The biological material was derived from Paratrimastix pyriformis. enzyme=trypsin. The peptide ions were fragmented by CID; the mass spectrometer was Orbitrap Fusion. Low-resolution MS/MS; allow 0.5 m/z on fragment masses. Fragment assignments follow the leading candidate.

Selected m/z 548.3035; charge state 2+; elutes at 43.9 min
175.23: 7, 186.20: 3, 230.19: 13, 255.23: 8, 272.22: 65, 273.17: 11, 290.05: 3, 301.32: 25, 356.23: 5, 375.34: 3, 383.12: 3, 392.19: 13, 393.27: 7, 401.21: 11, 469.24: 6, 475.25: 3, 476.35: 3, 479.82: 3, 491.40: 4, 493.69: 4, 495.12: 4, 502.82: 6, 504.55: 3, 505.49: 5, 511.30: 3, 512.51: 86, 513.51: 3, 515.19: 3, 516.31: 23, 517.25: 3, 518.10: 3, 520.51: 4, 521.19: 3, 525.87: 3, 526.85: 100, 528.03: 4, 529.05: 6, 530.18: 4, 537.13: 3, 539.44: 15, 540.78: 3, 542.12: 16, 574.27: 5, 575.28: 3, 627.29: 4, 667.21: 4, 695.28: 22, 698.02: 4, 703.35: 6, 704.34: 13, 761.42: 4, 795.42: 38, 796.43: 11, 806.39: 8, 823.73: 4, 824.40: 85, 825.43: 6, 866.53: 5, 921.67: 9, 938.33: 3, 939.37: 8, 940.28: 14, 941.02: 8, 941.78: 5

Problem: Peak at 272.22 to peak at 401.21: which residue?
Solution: The gap comes to 128.99. The residue that fits is glutamate (E), residue mass 129.04.

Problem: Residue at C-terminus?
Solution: Arginine, R.

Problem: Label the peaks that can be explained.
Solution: 175.23 (y1); 272.22 (y2); 401.21 (y3); 627.29 (y5); 795.42 (y7); 301.32 (b1); 469.24 (b3); 695.28 (b5); 824.40 (b6); 921.67 (b7); 255.23 (y2-NH3); 806.39 (b6-H2O); 539.44 (p-H2O 2+); 796.43 (y7 isotope); 825.43 (b6 isotope)

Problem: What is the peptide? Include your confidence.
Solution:
1. (+229.16)-APAPEEPR (confidence 0.99)

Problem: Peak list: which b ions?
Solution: b1, b3, b5, b6 and b7.

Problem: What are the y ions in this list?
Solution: y1, y2, y3, y5 and y7.